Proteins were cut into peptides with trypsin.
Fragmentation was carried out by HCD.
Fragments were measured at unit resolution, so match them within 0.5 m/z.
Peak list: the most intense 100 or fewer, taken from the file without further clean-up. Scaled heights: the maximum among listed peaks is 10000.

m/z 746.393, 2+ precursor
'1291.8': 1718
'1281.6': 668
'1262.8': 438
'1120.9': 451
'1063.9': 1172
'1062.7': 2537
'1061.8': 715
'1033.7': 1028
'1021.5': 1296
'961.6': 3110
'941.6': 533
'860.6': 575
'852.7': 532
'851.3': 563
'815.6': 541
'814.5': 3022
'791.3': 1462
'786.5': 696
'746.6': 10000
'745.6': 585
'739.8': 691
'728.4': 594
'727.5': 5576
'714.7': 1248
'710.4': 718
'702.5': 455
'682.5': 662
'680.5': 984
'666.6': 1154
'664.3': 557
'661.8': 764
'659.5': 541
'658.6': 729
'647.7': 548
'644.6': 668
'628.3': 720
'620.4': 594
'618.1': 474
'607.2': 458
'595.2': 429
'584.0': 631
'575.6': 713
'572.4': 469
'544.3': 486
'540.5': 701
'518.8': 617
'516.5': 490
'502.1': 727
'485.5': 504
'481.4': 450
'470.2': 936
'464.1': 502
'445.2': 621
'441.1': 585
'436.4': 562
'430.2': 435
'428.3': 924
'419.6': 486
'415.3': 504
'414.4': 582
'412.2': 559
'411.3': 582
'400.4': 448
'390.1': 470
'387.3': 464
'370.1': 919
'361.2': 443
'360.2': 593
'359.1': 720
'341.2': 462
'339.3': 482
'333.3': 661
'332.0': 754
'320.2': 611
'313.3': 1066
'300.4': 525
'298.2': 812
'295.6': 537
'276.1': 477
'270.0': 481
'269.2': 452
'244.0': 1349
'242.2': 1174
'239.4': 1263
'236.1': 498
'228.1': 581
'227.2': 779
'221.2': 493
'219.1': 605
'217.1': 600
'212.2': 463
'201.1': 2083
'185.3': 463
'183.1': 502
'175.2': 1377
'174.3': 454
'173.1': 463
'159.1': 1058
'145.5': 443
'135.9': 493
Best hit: VTGTATFSPSPIGTR
P(correct): 99%
Formula: C65H106N18O22 | Theoretical neutral mass: 1490.7729 Da | From protein: Superoxide dismutase [Cu-Zn] (sodC, Q9RU48) | Protein positions: 39-53 | Protein's organism: Deinococcus radiodurans | Order not shown by the fragments: V1-T2, T4-A5, P9-I12, G13-T14
Labelled peaks: 727.5 y7; 961.6 y9; 814.5 y8; 1062.7 y10; 201.1 b2; 1291.8 y13; 175.2 y1; 1063.9 y10 isotope; 333.3 y3; 728.4 y7 isotope; 815.6 y8 isotope; 618.1 y12 2+; 341.2 b4-H2O; 481.4 y9 2+; 430.2 b5